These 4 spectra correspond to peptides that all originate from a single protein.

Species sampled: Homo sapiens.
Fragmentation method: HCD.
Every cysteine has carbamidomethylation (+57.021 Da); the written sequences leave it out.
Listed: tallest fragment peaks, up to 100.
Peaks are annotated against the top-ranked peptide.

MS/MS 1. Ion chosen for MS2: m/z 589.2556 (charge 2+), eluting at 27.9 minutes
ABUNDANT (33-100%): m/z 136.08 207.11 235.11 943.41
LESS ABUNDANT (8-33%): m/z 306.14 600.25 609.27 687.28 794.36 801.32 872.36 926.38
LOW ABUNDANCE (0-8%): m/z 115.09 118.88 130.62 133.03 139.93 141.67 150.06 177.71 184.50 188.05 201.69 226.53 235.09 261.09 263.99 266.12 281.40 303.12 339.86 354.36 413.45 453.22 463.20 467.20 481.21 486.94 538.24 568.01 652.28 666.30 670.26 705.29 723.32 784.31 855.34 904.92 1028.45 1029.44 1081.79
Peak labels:
150.06 → y1
463.20 → y4
600.25 → y5
687.28 → y6
801.32 → y7
872.36 → y8
943.41 → y9
235.11 → b2
306.14 → b3
1028.45 → b10
261.09 → y2-NH3
670.26 → y6-NH3
784.31 → y7-NH3
855.34 → y8-NH3
926.38 → y9-NH3
207.11 → a2
266.12 → int(HQ)
467.20 → int(NSHQ)
136.08 → imm(Y)
Interpretation: AYAANSHQGQM - 99%

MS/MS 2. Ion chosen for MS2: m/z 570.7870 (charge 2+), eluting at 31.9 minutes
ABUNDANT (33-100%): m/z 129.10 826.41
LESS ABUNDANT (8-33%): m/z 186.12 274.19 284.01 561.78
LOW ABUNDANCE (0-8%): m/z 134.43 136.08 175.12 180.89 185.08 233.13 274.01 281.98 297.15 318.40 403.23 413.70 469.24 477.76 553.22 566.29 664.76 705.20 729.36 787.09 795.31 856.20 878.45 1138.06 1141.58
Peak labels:
175.12 → y1
274.19 → y2
403.23 → y3
566.29 → y4
729.36 → y5
826.41 → y6
413.70 → y6²⁺
477.76 → y7²⁺
469.24 → y7-NH3²⁺
297.15 → b3-H2O
561.78 → precursor-H2O²⁺
186.12 → int(GK)
553.22 → int(PYYE)
136.08 → imm(Y)
Interpretation: EGKPYYEVR - 99%

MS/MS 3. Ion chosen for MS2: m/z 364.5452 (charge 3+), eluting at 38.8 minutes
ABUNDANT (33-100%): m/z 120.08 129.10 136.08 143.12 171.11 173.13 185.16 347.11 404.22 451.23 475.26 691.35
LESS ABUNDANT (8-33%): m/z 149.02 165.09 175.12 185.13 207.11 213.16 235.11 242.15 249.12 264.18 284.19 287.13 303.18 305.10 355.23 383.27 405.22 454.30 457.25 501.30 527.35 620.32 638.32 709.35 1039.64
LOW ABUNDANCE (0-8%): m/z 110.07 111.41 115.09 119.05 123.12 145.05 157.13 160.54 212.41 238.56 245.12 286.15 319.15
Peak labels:
175.12 → y1
303.18 → y2
404.22 → y3
475.26 → y4
638.32 → y5
709.35 → y6
213.16 → b2
284.19 → b3
383.27 → b4
454.30 → b5
286.15 → y2-NH3
457.25 → y4-H2O
620.32 → y5-H2O
691.35 → y6-H2O
185.16 → a2
143.12 → int(AV-CO)
157.13 → int(LA-CO)
171.11 → int(AV)
185.13 → int(LA)
207.11 → int(AY-CO)
235.11 → int(AY)
242.15 → int(AVA)
355.23 → int(LAVA)
136.08 → imm(Y)
Interpretation: VLAVAYATQR - 99%

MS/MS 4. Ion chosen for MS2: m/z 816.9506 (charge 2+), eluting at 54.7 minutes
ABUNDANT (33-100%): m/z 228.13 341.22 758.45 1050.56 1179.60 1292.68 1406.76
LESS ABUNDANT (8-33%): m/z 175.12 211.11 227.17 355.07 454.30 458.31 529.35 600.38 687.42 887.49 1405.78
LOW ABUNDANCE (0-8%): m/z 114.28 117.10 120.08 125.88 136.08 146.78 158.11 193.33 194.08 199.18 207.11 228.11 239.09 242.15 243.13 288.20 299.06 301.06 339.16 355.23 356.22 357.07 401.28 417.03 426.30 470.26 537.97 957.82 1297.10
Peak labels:
175.12 → y1
288.20 → y2
401.28 → y3
458.31 → y4
529.35 → y5
600.38 → y6
687.42 → y7
758.45 → y8
887.49 → y9
1050.56 → y10
1179.60 → y11
1292.68 → y12
228.13 → b2
341.22 → b3
454.30 → b4
211.11 → b2-NH3
426.30 → a4
199.18 → int(LL-CO)
227.17 → int(LL)
242.15 → int(QL)
243.13 → int(LE)
355.23 → int(QLL)
356.22 → int(LLE)
136.08 → imm(Y)
Interpretation: VQLLEYEASAAGLIR - 99%

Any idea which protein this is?
Dipeptidyl peptidase 3 (DPP3, Q9NY33).

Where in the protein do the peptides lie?
EGKPYYEVR (207-215), AYAANSHQGQM (267-277), VLAVAYATQR (412-421), VQLLEYEASAAGLIR (684-698).

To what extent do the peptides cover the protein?
6% of the protein: 45 of 737 residues.